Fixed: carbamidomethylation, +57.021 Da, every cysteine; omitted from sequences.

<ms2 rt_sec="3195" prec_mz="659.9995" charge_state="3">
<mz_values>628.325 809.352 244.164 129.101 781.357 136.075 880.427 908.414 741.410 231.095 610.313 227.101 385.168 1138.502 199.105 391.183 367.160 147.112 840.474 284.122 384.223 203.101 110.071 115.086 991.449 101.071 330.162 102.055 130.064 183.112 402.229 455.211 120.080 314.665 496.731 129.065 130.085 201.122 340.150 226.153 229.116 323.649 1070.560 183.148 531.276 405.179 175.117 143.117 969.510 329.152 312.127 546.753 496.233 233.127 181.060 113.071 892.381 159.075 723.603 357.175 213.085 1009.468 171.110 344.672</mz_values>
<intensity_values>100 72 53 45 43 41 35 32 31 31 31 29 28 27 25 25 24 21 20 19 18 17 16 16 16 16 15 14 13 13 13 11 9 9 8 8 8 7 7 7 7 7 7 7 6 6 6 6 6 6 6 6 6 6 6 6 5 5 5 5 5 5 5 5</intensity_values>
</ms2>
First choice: DGRYGPYVTEVLPEGTPK (confidence 0.99)
Calculated monoisotopic mass: 1976.9844 Da
Precursor mass error: -3.9 ppm
Bond coverage: 12 of 17
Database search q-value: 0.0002
Order taken from the database: D1-R3, Y4-P6, G15-T16
Ion assignments: 147.112 y1; 244.164 y2; 402.229 y4; 531.276 y5; 628.325 y6; 314.665 y6^2; 741.410 y7; 840.474 y8; 969.510 y9; 1070.560 y10; 329.152 b3; 323.649 b6^2; 809.352 b7; 405.179 b7^2; 908.414 b8; 1009.468 b9; 1138.502 b10; 129.101 y1-H2O; 130.085 y1-NH3; 226.153 y2-H2O; 384.223 y4-H2O; 610.313 y6-H2O; 312.127 b3-NH3; 991.449 b9-H2O; 496.233 b9-H2O^2; 496.731 b9-NH3^2; 781.357 a7; 880.427 a8; 159.075 int. GT; 171.110 int. TP-CO; 183.112 int. VT-H2O; 199.105 int. TP; 201.122 int. VT; 203.101 int. TE-CO; 213.085 int. TE-H2O; 227.101 int. PE; 229.116 int. EV; 231.095 int. TE; 284.122 int. PEG; 330.162 int. VTE; 385.168 int. PEGT; 102.055 imm E; 136.075 imm Y

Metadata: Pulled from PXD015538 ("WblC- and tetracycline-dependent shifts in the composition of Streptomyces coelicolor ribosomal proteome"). The biological material was derived from Streptomyces coelicolor A3(2). The study tests whether the antibiotic-responsive transcription factor WblC (WhiB7) changes the protein composition of ribosomes during tetracycline stress in Streptomyces coelicolor. 70S ribosome fractions from untreated wild type, tetracycline-treated wild type and tetracycline-treated ΔwblC cells were compared by label-free quantitative proteomics. Conditions of this sample: strain: A3(2); material: 70S ribosome fraction; genotype: wild type; treatment: untreated. For digestion, trypsin was used. Fragmentation: HCD; instrument: Q Exactive.